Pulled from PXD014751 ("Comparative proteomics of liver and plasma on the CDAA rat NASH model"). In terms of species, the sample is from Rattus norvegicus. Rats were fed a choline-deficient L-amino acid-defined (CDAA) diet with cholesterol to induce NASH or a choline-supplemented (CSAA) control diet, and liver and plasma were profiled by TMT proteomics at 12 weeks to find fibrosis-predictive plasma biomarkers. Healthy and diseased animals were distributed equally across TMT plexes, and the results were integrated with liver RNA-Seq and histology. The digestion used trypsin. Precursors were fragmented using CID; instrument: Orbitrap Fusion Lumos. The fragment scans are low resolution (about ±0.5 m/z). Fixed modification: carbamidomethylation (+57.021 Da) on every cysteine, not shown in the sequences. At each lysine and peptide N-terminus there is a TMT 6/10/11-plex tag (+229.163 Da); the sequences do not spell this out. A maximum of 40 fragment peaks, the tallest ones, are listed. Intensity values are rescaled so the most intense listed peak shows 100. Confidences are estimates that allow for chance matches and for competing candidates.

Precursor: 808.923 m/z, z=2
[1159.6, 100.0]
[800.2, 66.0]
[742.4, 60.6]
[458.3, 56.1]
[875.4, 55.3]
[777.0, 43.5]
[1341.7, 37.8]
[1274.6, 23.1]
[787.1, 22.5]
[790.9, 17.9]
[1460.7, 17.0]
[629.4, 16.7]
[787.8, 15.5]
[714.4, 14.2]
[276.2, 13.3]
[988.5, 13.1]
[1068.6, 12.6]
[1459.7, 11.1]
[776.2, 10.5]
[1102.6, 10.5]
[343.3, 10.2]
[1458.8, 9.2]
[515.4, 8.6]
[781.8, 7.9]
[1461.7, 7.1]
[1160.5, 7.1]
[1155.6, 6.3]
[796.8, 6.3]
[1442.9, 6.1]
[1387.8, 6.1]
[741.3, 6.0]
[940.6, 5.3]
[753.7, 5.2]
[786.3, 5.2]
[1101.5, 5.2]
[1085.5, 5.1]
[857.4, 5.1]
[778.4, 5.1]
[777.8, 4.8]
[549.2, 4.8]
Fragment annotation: {"y(2)": 276.2, "y(5)": 549.2, "y(7)": 778.4, "y(8)": 875.4, "y(9)": 988.5, "y(10)": 1102.6, "y(11)": 1159.6, "y(12)": 1274.6, "b(1)": 343.3, "b(2)": 458.3, "b(3)": 515.4, "b(4)": 629.4, "b(5)": 742.4, "b(7)": 940.6, "b(8)": 1068.6, "b(9)": 1155.6, "b(11)": 1341.7, "b(12)": 1442.9, "y(8)-H2O": 857.4, "y(10)-NH3": 1085.5, "a(5)": 714.4, "precursor-H2O++": 800.2, "y(11) M+1": 1160.5}
Best candidate: LDGNLPTQSGETR (confident)
Modifications: only the fixed ones
Theoretical neutral mass: 1615.8369 Da
Share of listed intensity explained: 73%
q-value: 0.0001
Residues the ladder does not order: G10-E11